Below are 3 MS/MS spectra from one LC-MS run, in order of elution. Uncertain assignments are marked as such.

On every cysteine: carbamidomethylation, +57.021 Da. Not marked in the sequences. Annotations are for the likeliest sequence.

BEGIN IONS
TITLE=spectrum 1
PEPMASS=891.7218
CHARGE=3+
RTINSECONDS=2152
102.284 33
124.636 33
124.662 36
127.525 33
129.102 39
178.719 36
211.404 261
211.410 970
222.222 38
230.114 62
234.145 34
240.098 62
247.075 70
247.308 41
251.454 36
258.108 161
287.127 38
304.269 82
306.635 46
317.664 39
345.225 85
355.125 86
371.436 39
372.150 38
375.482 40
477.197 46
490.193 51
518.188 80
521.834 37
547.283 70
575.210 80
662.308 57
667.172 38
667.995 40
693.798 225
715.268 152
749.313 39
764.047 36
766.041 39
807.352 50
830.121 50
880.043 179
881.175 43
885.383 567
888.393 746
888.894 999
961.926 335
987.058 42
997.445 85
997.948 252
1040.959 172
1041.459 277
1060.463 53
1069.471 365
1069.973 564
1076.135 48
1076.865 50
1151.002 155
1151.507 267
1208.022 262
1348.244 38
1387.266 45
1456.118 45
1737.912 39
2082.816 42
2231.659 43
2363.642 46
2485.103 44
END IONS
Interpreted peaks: 234.145: y2, 888.393: y16 2+, 961.926: y17 2+, 997.445: y18 2+, 1040.959: y19 2+, 1069.471: y20 2+, 1151.002: y21 2+, 1208.022: y22 2+, 258.108: b2, 372.150: b3, 129.102: y1-H2O, 1060.463: y20-H2O 2+, 240.098: b2-H2O, 355.125: b3-NH3, 518.188: b4-NH3, 575.210: b5-NH3, 230.114: a2, 885.383: parent-H2O 3+, 888.894: y16 2+ 13C, 997.948: y18 2+ 13C, 1041.459: y19 2+ 13C, 1069.973: y20 2+ 13C, 1151.507: y21 2+ 13C
Proposed peptide: QENYGSAFPQGGENRNENEESTSK picked at isotope +1
Probability: 0.90
Alternative assignments: none
Cleavages seen: 8 of 23 | Organism: Homo sapiens

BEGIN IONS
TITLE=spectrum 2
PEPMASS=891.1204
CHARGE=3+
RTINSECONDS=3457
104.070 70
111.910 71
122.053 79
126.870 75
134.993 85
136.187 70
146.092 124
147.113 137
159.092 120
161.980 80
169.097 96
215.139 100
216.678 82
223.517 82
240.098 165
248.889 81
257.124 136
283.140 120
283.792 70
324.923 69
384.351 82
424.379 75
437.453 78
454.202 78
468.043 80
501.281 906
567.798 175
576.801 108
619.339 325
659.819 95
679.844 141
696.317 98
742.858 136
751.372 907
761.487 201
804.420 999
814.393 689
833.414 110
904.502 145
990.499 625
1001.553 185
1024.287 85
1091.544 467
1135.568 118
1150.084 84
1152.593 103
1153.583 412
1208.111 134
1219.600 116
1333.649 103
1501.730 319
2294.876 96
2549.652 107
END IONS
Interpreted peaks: 147.113: y1, 619.339: y6, 804.420: y8, 990.499: y9, 1091.544: y10, 1219.600: y11, 1333.649: y12, 1501.730: y14, 751.372: y14 2+, 742.858: y14-NH3 2+, 240.098: b2-H2O, 454.202: b4-NH3, 1152.593: b10-H2O, 1153.583: b10-NH3, 576.801: b10-H2O 2+, 169.097: internal PA, 215.139: internal LT, 283.140: internal PAN, 159.092: Imm-W
Proposed peptide: QEGRLTVKQ[Deamidated]EPANQTWGQGSSLQK
Probability: 0.75
Alternative assignments: QEGRLTVKQEPANQTWGQGSSLQK picked at isotope +1 (0.10)
Organism: Homo sapiens

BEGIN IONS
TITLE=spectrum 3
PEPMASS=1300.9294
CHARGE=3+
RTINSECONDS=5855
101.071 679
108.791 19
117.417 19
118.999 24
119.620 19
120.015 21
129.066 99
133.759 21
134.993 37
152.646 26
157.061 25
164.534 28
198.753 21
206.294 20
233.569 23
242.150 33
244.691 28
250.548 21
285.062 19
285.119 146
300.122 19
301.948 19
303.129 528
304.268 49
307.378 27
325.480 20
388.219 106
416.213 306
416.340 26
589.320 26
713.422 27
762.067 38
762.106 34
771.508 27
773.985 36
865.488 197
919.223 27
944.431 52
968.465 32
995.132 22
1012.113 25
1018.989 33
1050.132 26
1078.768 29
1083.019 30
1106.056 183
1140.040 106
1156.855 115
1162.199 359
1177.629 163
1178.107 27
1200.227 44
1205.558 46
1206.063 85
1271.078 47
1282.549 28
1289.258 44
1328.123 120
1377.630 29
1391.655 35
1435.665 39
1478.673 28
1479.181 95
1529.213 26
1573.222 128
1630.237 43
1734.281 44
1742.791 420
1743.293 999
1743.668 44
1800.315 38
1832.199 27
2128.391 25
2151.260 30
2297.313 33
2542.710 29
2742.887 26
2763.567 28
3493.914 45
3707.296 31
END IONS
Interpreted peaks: 865.488: y8, 1177.629: y11, 589.320: y11 2+, 968.465: y18 2+, 1018.989: y19 2+, 1083.019: y21 2+, 1140.040: y22 2+, 1205.558: y23 2+, 1271.078: y24 2+, 1435.665: y27 2+, 1479.181: y28 2+, 1573.222: y30 2+, 1630.237: y31 2+, 1743.293: y33 2+, 1200.227: y34 3+, 303.129: b3, 416.213: b4, 944.431: b9, 1734.281: y33-H2O 2+, 157.061: b2-H2O, 285.119: b3-H2O, 388.219: a4, 129.066: internal GA, 242.150: internal QI, 101.071: Imm-Q, 1206.063: y23 2+ 13C
Proposed peptide: SSQIPENSTSSQ[Deamidated]LMMNGATSSFENGHPSQPGPPQLTR
Probability: 0.75
Alternative assignments: SSQIPENSTSSQLMMN[Deamidated]GATSSFENGHPSQPGPPQLTR (0.10)
Positional isomers that this scan does not fully resolve.
Organism: Homo sapiens

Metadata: Organism of origin: Homo sapiens. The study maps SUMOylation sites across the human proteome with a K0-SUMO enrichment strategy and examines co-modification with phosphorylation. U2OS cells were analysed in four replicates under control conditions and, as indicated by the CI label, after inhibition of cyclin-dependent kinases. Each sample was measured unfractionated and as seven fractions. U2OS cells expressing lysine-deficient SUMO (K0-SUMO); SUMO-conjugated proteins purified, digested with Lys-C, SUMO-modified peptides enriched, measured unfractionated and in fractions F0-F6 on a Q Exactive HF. Experimental condition: strain: U2OS; material: cells; extract: SUMO-modified peptides enriched; method: Q Exactive HF, unfractionated; fraction: unfractionated. For these spectra the fragmentation method was HCD.